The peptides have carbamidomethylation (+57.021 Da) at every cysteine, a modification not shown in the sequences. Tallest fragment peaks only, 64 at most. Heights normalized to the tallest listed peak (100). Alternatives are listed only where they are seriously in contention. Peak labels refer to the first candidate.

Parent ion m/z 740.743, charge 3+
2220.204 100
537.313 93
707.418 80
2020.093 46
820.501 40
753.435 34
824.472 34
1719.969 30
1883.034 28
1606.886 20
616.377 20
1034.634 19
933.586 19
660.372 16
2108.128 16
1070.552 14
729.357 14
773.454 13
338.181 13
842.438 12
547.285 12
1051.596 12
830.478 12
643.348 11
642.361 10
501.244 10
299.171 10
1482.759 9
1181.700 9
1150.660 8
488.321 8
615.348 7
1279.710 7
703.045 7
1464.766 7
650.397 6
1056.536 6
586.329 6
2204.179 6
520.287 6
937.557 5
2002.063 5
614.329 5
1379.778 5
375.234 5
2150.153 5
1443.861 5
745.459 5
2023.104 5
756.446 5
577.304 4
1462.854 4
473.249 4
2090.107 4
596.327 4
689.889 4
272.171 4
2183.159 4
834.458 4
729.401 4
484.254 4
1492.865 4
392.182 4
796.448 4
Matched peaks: 375.234 [y3 +SLR]; 488.321 [y4 +I]; 616.377 [y5 +Q]; 753.435 [y6 +H]; 824.472 [y7 +A]; 937.557 [y8 +I]; 1051.596 [y9 +N]; 1150.660 [y10 +V]; 1279.710 [y11 +E]; 689.889 [y12++ +V]; 1606.886 [y14 +DI]; 1719.969 [y15 +L]; 1883.034 [y16 +Y]; 2020.093 [y17 +H]; 703.045 [y18+++ +S]; 338.181 [b3 +LSH]; 501.244 [b4 +Y]; 614.329 [b5 +L]; 729.357 [b6 +D]; 842.438 [b7 +I]; 1070.552 [b9 +VE]; 2090.107 [y18-NH3]; 473.249 [a4]; 586.329 [a5]; 2220.204 [parent]; 299.171 [NIA internal]; 392.182 [YLD internal]
Matches: {"LSHYLDIVEVNIAHQISLR": "99%"}
Modified residues: none | Molecular formula: C100H162N28O29 | Explained intensity: 50% | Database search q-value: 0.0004 | Protein: Vacuolar protein sorting-associated protein 54 (Vps54, Q5SPW0) | Residues: 209-227

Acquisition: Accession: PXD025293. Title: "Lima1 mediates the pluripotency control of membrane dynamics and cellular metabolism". Sample species: Mus musculus. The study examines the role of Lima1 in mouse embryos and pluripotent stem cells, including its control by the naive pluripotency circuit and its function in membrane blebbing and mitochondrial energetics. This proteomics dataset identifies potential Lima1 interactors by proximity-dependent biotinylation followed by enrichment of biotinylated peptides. Conditions of this sample: treatment: proximity-dependent biotinylation of Lima1 interactors; extract: anti-biotin antibody enrichment of biotinylated peptides. The proteins underwent trypsin digestion. Run on timsTOF Pro. Note that fragments of known charge are reported as if singly charged.